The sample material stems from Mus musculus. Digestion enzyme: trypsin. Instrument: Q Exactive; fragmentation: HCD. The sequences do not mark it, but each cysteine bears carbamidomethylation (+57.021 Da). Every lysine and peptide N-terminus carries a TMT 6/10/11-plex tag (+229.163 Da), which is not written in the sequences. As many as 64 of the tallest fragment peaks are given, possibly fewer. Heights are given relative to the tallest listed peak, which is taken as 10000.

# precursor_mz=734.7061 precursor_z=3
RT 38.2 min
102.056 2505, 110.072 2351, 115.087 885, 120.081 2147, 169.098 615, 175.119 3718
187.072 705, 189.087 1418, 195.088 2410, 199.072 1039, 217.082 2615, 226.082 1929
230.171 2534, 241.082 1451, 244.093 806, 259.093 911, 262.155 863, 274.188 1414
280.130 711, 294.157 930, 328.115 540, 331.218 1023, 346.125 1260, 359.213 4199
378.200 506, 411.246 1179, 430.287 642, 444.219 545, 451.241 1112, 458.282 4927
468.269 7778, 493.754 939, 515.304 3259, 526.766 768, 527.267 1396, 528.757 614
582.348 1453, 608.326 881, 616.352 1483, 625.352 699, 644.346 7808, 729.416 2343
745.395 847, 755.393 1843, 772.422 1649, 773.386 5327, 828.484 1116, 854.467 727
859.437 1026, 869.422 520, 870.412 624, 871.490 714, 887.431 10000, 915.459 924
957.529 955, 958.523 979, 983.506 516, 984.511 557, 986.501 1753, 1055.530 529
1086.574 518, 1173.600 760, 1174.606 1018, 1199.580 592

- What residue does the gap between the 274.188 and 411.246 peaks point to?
  The two peaks differ by 137.058; this matches histidine (H), residue mass 137.059.

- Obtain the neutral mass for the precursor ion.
  That works out to 2201.096 Da: (m/z − 1.00728) × 3.

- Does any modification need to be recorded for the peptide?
  Yes, record citrullination on R13.

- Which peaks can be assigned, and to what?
  m/z 175.119: y1
m/z 274.188: y2
m/z 411.246: y3
m/z 468.269: y4
m/z 625.352: y5
m/z 772.422: y6
m/z 871.490: y7
m/z 359.213: b1
m/z 458.282: b2
m/z 515.304: b3
m/z 644.346: b4
m/z 773.386: b5
m/z 887.431: b6
m/z 986.501: b7
m/z 451.241: y4-NH3
m/z 608.326: y5-NH3
m/z 755.393: y6-NH3
m/z 378.200: y6-NH3 2+
m/z 854.467: y7-NH3
m/z 983.506: y8-NH3
m/z 1199.580: y10-NH3
m/z 869.422: b6-H2O
m/z 870.412: b6-NH3
m/z 1055.530: b8-H2O
m/z 331.218: a1
m/z 430.287: a2
m/z 616.352: a4
m/z 745.395: a5
m/z 859.437: a6
m/z 187.072: internal GE
m/z 189.087: internal SE-CO
m/z 195.088: internal GH
m/z 199.072: internal SE-H2O
m/z 217.082: internal SE
m/z 226.082: internal EN-H2O
m/z 241.082: internal EE-H2O
m/z 244.093: internal EN
m/z 259.093: internal EE
m/z 294.157: internal GHV
m/z 328.115: internal SEE-H2O
m/z 346.125: internal SEE
m/z 102.056: imm. E
m/z 110.072: imm. H
m/z 120.081: imm. F
m/z 230.171: tag ion
m/z 984.511: y8-NH3 isotope

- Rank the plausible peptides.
  EVGEENVSEEVFR(cit)GHVR
Posterior probability: 0.90

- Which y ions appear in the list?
  y1, y2, y3, y4, y5, y6 and y7.

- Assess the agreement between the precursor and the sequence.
  Error +2.2 ppm vs. calculated m/z 734.7045.